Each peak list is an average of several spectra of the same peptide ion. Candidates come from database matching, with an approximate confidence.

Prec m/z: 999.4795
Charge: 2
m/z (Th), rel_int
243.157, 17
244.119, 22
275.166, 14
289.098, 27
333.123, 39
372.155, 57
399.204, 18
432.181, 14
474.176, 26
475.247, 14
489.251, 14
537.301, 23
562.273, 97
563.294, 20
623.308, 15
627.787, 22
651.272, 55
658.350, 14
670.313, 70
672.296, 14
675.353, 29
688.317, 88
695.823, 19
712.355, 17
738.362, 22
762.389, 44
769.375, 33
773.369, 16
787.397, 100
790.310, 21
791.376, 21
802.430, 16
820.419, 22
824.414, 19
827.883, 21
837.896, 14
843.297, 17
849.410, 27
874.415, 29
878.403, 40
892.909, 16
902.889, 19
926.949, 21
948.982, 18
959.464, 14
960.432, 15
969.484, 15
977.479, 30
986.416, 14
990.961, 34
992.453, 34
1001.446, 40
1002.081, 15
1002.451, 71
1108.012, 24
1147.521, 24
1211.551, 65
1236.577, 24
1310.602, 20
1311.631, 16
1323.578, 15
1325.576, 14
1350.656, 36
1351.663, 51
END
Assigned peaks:
m/z 475.25: y4
m/z 562.27: y5
m/z 675.35: y6
m/z 762.39: y7
m/z 849.41: y8
m/z 977.48: y9
m/z 489.25: y9²⁺
m/z 1211.55: y11
m/z 1310.60: y12
m/z 712.36: y13²⁺
m/z 769.38: y14²⁺
m/z 878.40: y16²⁺
m/z 688.32: b6
m/z 787.40: b7
m/z 874.42: b8
m/z 1236.58: b11
m/z 1323.58: b12
m/z 244.12: y2-NH3
m/z 658.35: y6-NH3
m/z 959.46: y9-H2O
m/z 960.43: y9-NH3
m/z 372.16: b3-H2O
m/z 670.31: b6-H2O
m/z 990.96: precursor-NH3²⁺
m/z 333.12: int M(ox)AN
What it could be:
- ELM(ox)ANLVSM(ox)QSSLSDVNK, probability 0.99
PTMs: oxidation on M3 and oxidation on M9
Chemical formula: C81H140N22O32S2
Monoisotopic mass: 1996.9445 Da
Bonds covered: 12 of 17
Order taken from the database: E1-L2, M3-A4, D15-K18

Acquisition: Sample origin: Zea mays. Fragmentation was carried out by CID.